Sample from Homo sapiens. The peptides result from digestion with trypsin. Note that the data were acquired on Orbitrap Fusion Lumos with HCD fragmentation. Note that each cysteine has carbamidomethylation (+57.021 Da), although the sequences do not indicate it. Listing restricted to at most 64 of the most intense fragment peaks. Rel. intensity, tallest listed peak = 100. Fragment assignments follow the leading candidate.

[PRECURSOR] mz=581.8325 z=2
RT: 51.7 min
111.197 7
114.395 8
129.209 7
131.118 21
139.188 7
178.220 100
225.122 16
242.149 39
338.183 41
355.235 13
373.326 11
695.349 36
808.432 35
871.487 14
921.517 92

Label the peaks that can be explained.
{"338.183": "y2 +YR", "695.349": "y4 +K[GG]D", "808.432": "y5 +I", "921.517": "y6 +L", "242.149": "b2 +LQ", "355.235": "b3 +L", "225.122": "b2-NH3"}

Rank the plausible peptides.
LQLIK[GG]DYR 98%

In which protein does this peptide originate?
14-3-3 protein theta (YWHAQ, P27348), residues 76 to 83.